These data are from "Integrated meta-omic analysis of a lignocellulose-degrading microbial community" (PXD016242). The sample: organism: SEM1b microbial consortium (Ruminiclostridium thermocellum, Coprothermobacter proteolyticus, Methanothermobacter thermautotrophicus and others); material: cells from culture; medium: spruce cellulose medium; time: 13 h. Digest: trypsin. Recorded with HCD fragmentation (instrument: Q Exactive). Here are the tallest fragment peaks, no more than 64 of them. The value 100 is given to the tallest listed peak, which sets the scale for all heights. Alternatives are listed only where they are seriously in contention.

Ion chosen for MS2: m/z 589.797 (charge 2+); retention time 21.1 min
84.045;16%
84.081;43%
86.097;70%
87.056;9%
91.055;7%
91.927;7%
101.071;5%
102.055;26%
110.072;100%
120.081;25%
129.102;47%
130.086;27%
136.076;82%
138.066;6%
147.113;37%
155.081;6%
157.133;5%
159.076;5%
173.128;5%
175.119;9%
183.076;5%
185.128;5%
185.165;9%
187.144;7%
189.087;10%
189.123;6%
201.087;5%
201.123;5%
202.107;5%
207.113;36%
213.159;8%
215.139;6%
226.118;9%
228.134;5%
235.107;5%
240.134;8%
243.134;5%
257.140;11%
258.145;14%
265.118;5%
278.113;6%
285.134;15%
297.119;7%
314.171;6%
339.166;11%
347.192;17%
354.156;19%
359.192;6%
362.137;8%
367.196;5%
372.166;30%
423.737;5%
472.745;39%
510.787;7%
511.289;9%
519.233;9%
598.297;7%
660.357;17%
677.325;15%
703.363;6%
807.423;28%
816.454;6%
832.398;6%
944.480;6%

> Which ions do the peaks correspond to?
- 110.072: Imm-H
- 86.097: Imm-L/I
- 129.102: y1-H2O
- 84.081: Imm-K-NH3
- 472.745: y8++
- 147.113: y1
- 207.113: a2
- 372.166: b3
- 807.423: y7
- 130.086: y1-NH3
- 102.055: Imm-E
- 120.081: Imm-F
- 354.156: b3-H2O
- 347.192: y3
- 660.357: y6
- 84.045: Imm-E-H2O
- 285.134: internal FH
- 258.145: y2-H2O
- 257.140: internal FH-CO
- 519.233: b4
- 215.139: internal LE-CO
- 314.171: internal ALE
- 944.480: y8
- 832.398: b7
- 157.133: internal AL-CO
- 243.134: internal LE
- 183.076: internal EA-H2O
- 201.087: internal EA
- 185.128: internal AL
- 235.107: b2

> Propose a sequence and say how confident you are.
SFHFALEAEK
Estimated confidence: secure, 99%

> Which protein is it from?
Rubrerythrin (Cthe_1771, A3DGB3, Acetivibrio thermocellus), residues 120 to 129.

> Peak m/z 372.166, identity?
The ion at m/z 372.166 is b3, corresponding to the first 3 residues (SFH), charge 1+.

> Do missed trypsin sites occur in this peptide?
Zero missed sites.